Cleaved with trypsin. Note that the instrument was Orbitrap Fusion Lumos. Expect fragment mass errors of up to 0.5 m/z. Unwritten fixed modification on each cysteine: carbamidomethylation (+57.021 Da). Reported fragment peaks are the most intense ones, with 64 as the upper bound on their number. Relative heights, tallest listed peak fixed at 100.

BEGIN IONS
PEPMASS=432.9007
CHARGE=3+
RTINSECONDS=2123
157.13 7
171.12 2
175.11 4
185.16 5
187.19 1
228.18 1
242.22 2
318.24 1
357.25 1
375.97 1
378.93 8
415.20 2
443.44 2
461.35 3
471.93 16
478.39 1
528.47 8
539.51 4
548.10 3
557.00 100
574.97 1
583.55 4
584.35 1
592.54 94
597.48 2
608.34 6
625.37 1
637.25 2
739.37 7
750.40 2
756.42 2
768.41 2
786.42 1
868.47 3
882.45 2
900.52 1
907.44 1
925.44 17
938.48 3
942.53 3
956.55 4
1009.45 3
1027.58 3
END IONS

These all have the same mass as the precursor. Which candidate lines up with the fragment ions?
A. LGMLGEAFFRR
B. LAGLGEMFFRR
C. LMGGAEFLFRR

B, peptide LAGLGEMFFRR.

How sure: 0.99
Explained peaks:
175.11 y1
185.16 b2
242.22 b3
378.93 y5^2+
461.35 y3-NH3
471.93 y7^2+
528.47 y8^2+
557.00 y9^2+
583.55 y10-H2O^2+
592.54 y10^2+
608.34 y4-NH3
739.37 y5-NH3
756.42 y5
868.47 y6-NH3
925.44 y7-NH3
942.53 y7